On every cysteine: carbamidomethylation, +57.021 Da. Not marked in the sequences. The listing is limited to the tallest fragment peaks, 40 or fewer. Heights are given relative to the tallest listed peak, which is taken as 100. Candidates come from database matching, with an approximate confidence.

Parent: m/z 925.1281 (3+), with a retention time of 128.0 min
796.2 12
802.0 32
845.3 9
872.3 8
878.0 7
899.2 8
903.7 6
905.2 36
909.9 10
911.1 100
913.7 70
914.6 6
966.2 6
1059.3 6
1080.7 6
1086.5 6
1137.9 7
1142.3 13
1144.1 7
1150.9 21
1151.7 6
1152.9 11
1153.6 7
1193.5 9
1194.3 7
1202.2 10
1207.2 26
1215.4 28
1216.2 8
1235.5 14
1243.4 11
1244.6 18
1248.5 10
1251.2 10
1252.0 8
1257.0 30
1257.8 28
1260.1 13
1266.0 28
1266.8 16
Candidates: {"(carb)-VLDVNENEERISLSMRELEETPK": "doubtful"}
Peak annotations:
y(20)+++ 802.0
y(7)+ or y(14)++ 845.3
y(15)++ 909.9
b(19)++ 1150.9
y(19)++ 1152.9
y(20)++ 1202.2
b(20)++ 1215.4
y(21)++ 1260.1
b(21)++ 1266.0

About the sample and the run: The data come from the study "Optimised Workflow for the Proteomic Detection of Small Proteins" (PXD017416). Sampled organism(s): Bacillus subtilis subsp. subtilis str. 168. Sample details: strain: 168 trp+; material: cells; extract: Lys-C digest; method: LTQ Orbitrap Elite, CID. Dissociation method: CID. Fragment m/z values are accurate only to about 0.5.